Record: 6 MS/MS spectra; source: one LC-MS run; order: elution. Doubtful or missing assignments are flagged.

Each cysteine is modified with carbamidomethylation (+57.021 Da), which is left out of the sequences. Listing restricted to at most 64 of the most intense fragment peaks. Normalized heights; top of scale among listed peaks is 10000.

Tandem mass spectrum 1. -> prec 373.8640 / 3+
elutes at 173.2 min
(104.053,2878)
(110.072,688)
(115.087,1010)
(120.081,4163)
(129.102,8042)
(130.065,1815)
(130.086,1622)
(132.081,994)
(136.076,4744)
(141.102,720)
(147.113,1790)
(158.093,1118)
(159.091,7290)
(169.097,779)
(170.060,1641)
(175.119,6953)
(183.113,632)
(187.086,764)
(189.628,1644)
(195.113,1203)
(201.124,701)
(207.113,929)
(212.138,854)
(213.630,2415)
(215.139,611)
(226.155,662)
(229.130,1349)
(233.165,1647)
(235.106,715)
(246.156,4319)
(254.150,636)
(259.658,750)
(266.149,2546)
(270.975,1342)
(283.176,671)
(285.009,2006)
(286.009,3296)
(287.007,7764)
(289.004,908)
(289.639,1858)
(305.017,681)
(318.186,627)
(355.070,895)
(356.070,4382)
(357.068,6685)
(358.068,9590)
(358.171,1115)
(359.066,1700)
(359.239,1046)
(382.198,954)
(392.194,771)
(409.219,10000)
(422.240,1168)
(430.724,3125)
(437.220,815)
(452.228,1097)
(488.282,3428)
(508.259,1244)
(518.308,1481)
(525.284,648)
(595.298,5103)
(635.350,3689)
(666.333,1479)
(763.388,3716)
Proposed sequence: MKPPAWYAR
Confidence: 98%
Other contenders: -
Theoretical neutral mass: 1118.5695 Da
Bonds covered: 7 of 8
Protein match: Tektin-like protein 1 (TEKTL1, Q8IYK2)
Protein's organism: Homo sapiens
Ion assignments: 104.053 Imm-M, 136.076 Imm-Y, 158.093 y1-NH3, 159.091 Imm-W, 175.119 y1, 229.130 y2-NH3, 246.156 y2, 266.149 internal-PPA, 289.639 y4-NH3++, 382.198 y6++, 392.194 y3-NH3, 409.219 y3, 430.724 y7++, 437.220 b4-NH3, 452.228 internal-PPAW, 508.259 b5-NH3, 525.284 b5, 595.298 y4, 666.333 y5, 763.388 y6

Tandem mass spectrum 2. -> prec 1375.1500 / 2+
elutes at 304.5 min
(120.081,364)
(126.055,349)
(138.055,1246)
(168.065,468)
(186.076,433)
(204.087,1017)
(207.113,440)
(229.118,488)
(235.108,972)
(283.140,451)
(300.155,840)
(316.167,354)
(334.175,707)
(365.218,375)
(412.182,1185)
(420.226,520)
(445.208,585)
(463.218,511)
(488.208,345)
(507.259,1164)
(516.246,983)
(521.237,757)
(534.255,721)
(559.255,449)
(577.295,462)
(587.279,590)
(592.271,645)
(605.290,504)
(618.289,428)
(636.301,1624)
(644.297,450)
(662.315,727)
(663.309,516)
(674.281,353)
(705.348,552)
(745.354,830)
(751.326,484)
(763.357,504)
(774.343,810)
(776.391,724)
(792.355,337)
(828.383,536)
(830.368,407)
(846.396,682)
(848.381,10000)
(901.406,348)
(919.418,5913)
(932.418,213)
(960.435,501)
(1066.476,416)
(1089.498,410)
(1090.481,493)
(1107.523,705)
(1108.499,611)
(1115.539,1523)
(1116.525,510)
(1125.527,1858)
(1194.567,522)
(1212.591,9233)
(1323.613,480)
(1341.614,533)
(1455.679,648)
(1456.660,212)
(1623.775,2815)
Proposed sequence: SFVEAAGTTNFPANEPPVAPDESCLK picked at isotope +1
Confidence: 90%
Other contenders: -
Theoretical neutral mass: 2747.2749 Da
Bonds covered: 17 of 25
Protein match: A-kinase anchor protein 3 (AKAP3, O75969)
Protein's organism: Homo sapiens
Ion assignments: 120.081 Imm-F, 207.113 a2, 229.118 internal-VE, 235.108 b2, 283.140 internal-PAN, 300.155 internal-VEA, 316.167 b3-H2O, 334.175 b3, 365.218 internal-PPVA, 412.182 internal-PANE, 420.226 y3, 445.208 b4-H2O, 463.218 b4, 507.259 y4, 516.246 b5-H2O, 534.255 b5, 577.295 a6, 587.279 b6-H2O, 605.290 b6, 618.289 y5-H2O, 636.301 y5, 644.297 b7-H2O, 662.315 b7, 745.354 b8-H2O, 751.326 y6, 763.357 b8, 830.368 y7-H2O, 846.396 b9-H2O, 848.381 y7, 901.406 y8-H2O, 919.418 y8, 960.435 b10-H2O, 1108.499 b11-NH3, 1115.539 y10, 1125.527 b11, 1212.591 y11, 1323.613 y12-H2O, 1455.679 y13, 1623.775 y15

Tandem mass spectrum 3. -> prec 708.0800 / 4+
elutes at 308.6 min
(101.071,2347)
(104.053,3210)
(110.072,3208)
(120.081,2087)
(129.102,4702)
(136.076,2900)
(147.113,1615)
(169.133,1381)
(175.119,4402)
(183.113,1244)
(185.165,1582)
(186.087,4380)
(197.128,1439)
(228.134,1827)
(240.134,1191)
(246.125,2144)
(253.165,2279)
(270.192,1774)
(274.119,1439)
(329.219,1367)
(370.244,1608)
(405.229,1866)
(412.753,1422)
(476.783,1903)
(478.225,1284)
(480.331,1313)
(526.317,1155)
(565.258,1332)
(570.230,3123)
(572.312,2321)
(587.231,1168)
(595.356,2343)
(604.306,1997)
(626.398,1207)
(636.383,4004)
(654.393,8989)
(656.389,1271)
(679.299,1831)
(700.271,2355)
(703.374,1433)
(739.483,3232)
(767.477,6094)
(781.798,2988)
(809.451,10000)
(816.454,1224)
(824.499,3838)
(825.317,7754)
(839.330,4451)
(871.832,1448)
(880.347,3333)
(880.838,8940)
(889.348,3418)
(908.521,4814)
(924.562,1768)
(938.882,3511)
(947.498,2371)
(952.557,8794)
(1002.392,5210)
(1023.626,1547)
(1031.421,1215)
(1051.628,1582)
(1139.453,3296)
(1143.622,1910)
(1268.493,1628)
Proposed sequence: IRPISSIGQVQSYMEHYCNSSTDR picked at isotope +1
Confidence: 90%
Other contenders: -
Theoretical neutral mass: 2827.3018 Da
Bonds covered: 18 of 23
Protein match: Sperm acrosome-associated protein 9 (SPACA9, Q96E40)
Protein's organism: Homo sapiens
Ion assignments: 101.071 Imm-Q, 104.053 Imm-M, 110.072 Imm-H, 136.076 Imm-Y, 175.119 y1, 186.087 internal-GQ, 228.134 internal-QV, 253.165 b2-NH3, 270.192 b2, 412.753 b8++, 476.783 b9++, 478.225 y4, 480.331 b4, 526.317 b10++, 565.258 y5, 570.230 y9++, 626.398 a6, 636.383 b6-H2O, 654.393 b6, 679.299 y6, 700.271 y11++, 739.483 a7, 767.477 b7, 781.798 y12++, 824.499 b8, 825.317 y13++, 839.330 y7, 880.347 y14-H2O++, 880.838 y14-NH3++, 889.348 y14++, 924.562 a9, 938.882 y15++, 952.557 b9, 1002.392 y8, 1023.626 a10, 1031.421 y17++, 1051.628 b10, 1139.453 y9, 1268.493 y10

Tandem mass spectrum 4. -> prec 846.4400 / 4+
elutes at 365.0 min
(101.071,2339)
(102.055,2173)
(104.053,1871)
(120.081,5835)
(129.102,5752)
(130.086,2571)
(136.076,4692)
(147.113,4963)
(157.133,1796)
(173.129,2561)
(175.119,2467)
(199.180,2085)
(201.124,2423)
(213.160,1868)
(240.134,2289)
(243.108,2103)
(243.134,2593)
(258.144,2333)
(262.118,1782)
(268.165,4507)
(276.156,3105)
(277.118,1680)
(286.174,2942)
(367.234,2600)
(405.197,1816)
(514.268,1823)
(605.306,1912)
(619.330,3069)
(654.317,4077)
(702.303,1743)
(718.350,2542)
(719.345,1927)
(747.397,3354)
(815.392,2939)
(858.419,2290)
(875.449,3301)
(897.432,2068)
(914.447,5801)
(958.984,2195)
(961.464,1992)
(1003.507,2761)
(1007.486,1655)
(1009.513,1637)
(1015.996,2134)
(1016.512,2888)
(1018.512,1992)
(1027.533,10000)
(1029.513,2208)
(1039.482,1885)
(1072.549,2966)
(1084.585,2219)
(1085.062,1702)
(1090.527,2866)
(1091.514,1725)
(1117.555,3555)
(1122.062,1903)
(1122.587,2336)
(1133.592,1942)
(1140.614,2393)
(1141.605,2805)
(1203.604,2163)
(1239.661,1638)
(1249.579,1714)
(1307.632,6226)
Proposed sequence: EKGDLELEIIVLN[Deamidated]DRVTDLVNQQQTLEEK
Confidence: 80%
Other contenders: EKGDLELEIIVLNDRVTDLVN[Deamidated]QQQTLEEK (prob. 5%)
The peaks do not settle the modification site.
Protein match: Outer dense fiber protein 2 (ODF2, Q5BJF6)
Protein's organism: Homo sapiens
Ion assignments (top candidate): 101.071 Imm-Q, 102.055 a1, 129.102 y1-H2O, 130.086 y1-NH3, 147.113 y1, 173.129 internal-VT-CO, 201.124 internal-VT, 213.160 internal-IV, 240.134 b2-H2O, 243.108 internal-NQ, 243.134 internal-LE, 258.144 b2, 276.156 y2, 405.197 y3, 514.268 b9++, 619.330 y5, 654.317 b6-H2O, 747.397 y6, 858.419 y7-NH3, 875.449 y7, 897.432 b8-NH3, 914.447 b8, 1003.507 y8, 1007.486 y17-NH3++, 1009.513 b9-H2O, 1015.996 y17++, 1018.512 b18-H2O++, 1027.533 b9, 1072.549 y18++, 1117.555 y9, 1122.062 y19++, 1122.587 b10-H2O, 1133.592 b20++, 1140.614 b10, 1239.661 b11

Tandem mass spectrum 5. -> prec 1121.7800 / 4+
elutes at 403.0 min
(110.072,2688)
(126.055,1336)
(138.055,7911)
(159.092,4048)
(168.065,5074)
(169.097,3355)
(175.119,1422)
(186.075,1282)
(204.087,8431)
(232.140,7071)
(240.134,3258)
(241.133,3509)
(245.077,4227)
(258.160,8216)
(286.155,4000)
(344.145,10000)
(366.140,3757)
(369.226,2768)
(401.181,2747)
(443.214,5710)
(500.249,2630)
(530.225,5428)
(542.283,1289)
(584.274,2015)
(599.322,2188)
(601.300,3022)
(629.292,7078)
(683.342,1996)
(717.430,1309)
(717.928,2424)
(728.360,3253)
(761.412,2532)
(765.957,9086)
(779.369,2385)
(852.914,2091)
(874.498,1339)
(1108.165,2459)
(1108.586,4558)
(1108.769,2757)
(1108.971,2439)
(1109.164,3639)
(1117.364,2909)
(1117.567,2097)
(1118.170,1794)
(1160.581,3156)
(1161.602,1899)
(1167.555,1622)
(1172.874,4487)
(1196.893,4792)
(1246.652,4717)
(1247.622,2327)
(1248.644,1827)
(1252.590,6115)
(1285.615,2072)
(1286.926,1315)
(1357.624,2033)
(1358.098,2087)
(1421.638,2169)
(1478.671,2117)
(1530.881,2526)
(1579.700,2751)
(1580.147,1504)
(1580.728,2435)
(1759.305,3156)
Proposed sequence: WVDEVVPAAPYVTTLETLDKYNCDFCVHGN[Deamidated]DITLTVDGR
Confidence: 55%
Other contenders: WVDEVVPAAPYVTTLETLDKYN[Deamidated]CDFCVHGNDITLTVDGR (prob. 30%)
The peaks do not settle the modification site.
Protein match: Ethanolamine-phosphate cytidylyltransferase (PCYT2, Q99447)
Protein's organism: Homo sapiens
Ion assignments (top candidate): 110.072 Imm-H, 159.092 Imm-W, 175.119 y1, 232.140 y2, 240.134 internal-PAA, 258.160 a2, 286.155 b2, 344.145 internal-VDE, 401.181 b3, 443.214 internal-VDEV, 500.249 internal-PAAPY, 530.225 b4, 599.322 internal-PAAPYV, 601.300 a5, 629.292 b5, 728.360 b6, 761.412 y7, 779.369 y14++, 874.498 y8, 1196.893 y31+++, 1357.624 y23++, 1478.671 y25++, 1759.305 y30++

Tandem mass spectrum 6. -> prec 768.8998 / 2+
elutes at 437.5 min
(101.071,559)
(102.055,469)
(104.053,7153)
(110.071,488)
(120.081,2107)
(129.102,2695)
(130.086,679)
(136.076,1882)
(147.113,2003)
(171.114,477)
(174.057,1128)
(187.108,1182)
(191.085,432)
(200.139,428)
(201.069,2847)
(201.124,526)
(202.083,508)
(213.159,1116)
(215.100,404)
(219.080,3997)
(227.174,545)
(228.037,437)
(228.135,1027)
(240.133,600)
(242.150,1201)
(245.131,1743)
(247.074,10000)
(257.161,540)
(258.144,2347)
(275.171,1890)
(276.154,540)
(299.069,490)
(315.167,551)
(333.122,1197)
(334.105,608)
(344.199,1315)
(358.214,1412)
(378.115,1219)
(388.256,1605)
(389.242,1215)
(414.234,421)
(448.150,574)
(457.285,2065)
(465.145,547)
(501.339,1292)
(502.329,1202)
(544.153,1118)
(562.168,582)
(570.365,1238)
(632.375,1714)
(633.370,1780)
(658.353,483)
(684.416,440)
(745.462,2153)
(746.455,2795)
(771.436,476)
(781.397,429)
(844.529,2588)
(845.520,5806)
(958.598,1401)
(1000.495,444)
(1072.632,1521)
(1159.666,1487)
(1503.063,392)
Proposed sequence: MDMSN[Deamidated]IVLMLIQK
Confidence: 80%
Other contenders: MDMSNIVLMLIQ[Deamidated]K (prob. 10%)
The peaks do not settle the modification site.
Protein match: A-kinase anchor protein 4 (AKAP4, Q5JQC9)
Protein's organism: Homo sapiens
Ion assignments (top candidate): 101.071 Imm-Q, 104.053 Imm-M, 129.102 y1-H2O, 130.086 y1-NH3, 147.113 y1, 213.159 internal-IV, 219.080 a2, 227.174 internal-LI, 242.150 internal-IQ, 245.131 internal-LM, 247.074 b2, 257.161 y2-H2O, 258.144 y2-NH3, 275.171 y2, 334.105 internal-DMS, 344.199 internal-VLM, 358.214 internal-LML, 378.115 b3, 388.256 y3, 457.285 internal-IVLM, 465.145 b4, 501.339 y4, 562.168 b5-H2O, 632.375 y5, 745.462 y6, 844.529 y7, 1072.632 y9, 1159.666 y10

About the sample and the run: Sample species: Homo sapiens. Experimental condition: material: ejaculated spermatozoa. For digestion, trypsin was used. MS/MS fragmentation: HCD.